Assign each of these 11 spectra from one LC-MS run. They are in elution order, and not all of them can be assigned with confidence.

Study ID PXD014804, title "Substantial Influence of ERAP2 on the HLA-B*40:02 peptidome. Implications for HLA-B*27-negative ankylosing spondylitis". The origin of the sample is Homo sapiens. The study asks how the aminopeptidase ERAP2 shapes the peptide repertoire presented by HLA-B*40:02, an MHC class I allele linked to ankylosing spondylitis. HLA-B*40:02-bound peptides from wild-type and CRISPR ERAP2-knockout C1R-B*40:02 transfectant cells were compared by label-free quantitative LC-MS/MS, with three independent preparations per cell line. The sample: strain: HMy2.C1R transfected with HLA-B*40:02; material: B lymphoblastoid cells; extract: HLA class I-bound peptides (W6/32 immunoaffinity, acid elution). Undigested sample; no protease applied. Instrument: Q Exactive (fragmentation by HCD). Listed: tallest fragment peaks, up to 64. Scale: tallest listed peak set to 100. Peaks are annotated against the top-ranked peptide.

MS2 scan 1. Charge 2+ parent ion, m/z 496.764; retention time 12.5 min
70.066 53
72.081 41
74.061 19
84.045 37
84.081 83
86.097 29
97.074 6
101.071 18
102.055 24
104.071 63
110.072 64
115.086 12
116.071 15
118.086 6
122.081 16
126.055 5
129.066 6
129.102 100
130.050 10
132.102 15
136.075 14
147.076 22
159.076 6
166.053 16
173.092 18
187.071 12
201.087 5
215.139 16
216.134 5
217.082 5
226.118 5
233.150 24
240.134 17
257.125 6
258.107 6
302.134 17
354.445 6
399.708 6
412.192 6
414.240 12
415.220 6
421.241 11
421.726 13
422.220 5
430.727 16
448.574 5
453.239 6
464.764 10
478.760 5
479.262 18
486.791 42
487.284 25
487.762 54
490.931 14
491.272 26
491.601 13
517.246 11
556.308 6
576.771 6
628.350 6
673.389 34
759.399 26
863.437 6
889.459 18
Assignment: no reliable match

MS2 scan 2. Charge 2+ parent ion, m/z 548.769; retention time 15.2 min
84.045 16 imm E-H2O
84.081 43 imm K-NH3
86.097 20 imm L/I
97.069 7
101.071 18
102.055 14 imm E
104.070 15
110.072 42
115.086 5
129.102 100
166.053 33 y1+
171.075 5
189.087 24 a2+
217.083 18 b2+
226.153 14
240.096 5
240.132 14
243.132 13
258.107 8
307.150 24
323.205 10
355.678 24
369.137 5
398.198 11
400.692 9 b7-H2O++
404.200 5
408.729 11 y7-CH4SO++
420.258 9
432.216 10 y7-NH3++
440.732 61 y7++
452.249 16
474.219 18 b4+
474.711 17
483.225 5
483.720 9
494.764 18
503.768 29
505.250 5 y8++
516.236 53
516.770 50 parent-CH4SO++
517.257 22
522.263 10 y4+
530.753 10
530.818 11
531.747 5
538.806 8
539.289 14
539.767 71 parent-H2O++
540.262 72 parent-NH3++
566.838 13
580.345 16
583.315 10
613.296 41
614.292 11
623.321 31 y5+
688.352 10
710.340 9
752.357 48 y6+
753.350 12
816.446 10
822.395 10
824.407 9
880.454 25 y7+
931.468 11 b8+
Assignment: SEKETRSIM(ox)
Conf.: 90%

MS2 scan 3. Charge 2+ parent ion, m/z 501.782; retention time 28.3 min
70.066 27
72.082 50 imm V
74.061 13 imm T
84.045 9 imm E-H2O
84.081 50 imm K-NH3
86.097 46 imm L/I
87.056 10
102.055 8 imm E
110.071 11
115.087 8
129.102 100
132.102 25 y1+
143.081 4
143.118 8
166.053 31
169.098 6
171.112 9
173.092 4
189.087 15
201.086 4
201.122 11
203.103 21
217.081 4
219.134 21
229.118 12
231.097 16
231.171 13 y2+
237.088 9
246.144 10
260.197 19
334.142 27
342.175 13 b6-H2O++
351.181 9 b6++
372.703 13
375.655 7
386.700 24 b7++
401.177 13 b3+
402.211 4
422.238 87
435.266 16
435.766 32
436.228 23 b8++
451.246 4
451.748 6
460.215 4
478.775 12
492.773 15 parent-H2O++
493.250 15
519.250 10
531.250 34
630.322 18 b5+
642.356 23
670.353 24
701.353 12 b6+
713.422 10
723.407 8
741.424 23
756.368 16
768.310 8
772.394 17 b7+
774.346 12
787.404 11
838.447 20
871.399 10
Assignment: REDTKAAVL
Conf.: 80%

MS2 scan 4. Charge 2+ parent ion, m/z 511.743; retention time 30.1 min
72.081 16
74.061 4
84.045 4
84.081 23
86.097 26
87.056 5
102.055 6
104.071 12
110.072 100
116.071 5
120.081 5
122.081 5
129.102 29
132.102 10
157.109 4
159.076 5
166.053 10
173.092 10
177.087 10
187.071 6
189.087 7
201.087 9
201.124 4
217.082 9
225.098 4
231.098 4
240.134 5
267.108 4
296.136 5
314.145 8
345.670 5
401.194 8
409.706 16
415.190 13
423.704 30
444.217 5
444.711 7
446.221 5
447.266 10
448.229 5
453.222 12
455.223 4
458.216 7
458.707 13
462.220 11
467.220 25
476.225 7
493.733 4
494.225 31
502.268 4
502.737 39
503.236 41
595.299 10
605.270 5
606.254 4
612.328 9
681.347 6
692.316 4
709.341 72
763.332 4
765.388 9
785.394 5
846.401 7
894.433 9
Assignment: no confident match

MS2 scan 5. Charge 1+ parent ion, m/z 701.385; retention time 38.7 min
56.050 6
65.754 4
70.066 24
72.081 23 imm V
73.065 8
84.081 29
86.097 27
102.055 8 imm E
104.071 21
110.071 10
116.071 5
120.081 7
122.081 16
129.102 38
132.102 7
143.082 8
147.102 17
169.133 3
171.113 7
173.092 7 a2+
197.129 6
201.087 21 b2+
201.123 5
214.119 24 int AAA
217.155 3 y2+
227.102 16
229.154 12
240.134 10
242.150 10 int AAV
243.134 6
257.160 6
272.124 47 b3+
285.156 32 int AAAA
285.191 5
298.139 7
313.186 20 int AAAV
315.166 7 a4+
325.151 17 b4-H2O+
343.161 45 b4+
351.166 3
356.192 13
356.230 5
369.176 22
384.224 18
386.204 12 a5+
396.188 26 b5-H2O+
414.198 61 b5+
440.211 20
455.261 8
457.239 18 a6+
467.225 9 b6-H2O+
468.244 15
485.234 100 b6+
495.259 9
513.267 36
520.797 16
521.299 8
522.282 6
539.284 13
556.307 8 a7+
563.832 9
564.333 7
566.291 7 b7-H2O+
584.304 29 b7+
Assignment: AEAAAAVV
Conf.: 85%
Runners-up: AEAAAVVA (prob. 5%)

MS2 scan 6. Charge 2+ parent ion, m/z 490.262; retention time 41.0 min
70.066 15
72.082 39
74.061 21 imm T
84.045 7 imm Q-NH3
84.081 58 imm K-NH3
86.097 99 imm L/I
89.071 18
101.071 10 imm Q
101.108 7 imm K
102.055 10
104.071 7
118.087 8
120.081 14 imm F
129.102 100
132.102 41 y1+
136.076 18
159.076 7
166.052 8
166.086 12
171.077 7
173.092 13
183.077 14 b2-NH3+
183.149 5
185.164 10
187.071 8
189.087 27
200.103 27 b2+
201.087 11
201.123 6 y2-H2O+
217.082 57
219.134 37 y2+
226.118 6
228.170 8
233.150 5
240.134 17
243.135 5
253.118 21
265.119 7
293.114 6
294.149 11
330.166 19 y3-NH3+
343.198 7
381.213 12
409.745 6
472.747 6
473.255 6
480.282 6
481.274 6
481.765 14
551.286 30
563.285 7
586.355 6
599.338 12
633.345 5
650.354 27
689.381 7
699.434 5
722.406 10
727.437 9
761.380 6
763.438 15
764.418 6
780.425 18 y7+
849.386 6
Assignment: AQFKGTQSL
Conf.: 75%

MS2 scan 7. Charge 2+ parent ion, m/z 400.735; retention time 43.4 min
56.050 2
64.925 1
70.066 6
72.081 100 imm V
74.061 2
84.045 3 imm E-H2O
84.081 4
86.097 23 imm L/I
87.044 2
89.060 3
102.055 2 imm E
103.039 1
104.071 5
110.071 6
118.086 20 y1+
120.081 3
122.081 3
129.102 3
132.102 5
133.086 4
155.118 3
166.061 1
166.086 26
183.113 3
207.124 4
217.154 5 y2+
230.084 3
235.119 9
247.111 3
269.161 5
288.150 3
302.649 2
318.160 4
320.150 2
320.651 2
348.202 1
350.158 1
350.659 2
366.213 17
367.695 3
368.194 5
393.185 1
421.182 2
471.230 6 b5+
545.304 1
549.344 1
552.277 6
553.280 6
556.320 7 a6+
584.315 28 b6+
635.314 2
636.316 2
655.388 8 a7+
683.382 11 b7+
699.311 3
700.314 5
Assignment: REGAGLVV
Conf.: 40%

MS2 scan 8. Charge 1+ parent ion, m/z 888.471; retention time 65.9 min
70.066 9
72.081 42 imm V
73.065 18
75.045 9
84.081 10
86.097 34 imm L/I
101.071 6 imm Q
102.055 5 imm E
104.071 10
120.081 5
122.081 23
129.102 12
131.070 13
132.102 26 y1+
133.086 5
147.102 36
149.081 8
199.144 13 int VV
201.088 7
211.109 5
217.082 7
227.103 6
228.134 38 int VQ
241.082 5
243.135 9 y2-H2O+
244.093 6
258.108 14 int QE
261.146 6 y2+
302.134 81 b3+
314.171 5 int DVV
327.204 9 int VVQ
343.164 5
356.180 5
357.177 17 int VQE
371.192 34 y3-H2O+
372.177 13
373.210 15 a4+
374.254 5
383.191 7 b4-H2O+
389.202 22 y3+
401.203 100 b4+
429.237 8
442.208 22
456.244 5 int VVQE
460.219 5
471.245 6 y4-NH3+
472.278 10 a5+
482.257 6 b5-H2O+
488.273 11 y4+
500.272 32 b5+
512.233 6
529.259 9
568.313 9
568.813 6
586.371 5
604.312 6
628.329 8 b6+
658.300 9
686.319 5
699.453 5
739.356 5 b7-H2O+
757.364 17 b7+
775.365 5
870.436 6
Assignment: SDVVVQEL
Conf.: 85%
Runners-up: VDVSVQEL (prob. 5%)

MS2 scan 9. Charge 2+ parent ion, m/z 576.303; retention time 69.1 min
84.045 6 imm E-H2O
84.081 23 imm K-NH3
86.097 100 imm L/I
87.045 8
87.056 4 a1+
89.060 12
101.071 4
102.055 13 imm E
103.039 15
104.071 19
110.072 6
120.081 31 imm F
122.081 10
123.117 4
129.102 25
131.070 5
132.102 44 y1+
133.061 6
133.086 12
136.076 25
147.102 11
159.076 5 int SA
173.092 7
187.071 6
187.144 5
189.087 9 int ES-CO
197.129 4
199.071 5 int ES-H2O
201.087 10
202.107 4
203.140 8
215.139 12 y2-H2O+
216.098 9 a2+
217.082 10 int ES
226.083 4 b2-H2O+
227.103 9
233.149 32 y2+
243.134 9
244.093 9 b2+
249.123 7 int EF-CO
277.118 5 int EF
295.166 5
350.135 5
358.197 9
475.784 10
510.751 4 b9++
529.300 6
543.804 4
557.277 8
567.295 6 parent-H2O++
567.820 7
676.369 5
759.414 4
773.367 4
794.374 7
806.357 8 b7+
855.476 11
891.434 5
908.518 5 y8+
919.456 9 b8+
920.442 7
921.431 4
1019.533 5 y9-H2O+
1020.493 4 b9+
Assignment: NEFKESALTL
Conf.: 55%

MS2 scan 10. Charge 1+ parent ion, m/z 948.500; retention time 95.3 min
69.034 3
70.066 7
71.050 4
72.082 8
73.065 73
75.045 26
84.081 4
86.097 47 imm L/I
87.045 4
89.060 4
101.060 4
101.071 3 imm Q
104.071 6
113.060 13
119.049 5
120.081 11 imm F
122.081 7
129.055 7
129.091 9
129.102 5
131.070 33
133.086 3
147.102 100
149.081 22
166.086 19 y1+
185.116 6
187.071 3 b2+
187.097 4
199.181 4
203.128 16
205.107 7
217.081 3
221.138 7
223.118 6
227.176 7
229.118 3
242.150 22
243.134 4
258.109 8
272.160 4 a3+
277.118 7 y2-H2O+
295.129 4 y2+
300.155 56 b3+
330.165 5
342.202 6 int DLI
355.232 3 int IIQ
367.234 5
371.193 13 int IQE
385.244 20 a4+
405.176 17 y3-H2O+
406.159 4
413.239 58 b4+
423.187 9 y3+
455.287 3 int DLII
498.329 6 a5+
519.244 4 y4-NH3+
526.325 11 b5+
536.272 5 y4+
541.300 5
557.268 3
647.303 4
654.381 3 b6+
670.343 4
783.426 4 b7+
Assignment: ADLIIQEF
Conf.: 95%

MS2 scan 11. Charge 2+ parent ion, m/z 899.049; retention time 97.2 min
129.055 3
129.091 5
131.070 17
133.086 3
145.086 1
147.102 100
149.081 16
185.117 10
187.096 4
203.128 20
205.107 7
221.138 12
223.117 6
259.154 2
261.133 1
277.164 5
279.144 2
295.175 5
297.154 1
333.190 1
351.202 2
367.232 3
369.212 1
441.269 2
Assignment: no reliable match